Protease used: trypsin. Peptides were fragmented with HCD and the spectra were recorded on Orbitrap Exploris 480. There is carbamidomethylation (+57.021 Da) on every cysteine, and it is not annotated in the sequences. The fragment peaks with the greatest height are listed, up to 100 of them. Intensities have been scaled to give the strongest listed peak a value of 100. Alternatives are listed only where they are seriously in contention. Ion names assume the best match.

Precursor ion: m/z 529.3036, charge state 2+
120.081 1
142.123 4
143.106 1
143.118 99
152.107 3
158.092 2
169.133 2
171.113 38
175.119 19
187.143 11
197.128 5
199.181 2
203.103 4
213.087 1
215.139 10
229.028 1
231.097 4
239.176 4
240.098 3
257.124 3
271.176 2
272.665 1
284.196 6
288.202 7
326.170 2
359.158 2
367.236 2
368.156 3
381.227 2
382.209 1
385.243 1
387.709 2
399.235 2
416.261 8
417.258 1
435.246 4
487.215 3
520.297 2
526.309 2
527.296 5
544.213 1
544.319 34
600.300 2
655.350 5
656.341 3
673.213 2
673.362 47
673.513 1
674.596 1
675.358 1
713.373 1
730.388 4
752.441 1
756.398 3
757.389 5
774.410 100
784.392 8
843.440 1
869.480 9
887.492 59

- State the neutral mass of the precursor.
  Applying (m/z − 1.00728) × 2 yields 1056.593 Da.

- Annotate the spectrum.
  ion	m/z
y1	175.119
y2	288.202
y3	416.261
y4	544.319
y4²⁺	272.665
y5	673.362
y6	774.410
y6²⁺	387.709
y7	887.492
b2	171.113
b3	284.196
b4	385.243
y1-NH3	158.092
y2-NH3	271.176
y3-NH3	399.235
y4-H2O	526.309
y4-NH3	527.296
y5-H2O	655.350
y5-NH3	656.341
y6-H2O	756.398
y6-NH3	757.389
y7-H2O	869.480
y7-H2O²⁺	435.246
b4-H2O	367.236
a2	143.118
p-H2O²⁺	520.297
internal LT-CO	187.143
internal LT-H2O	197.128
internal TE-CO	203.103
internal TE-H2O	213.087
internal LT	215.139
internal TE	231.097
internal QQ	257.124
internal TEQ	359.158
internal TEQQ	487.215

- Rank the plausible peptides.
  1) GILTEQQIR (prob. 0.99)

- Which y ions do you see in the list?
  y1, y2, y3, y4, y5, y6 and y7.

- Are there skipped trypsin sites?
  Missed sites: 0.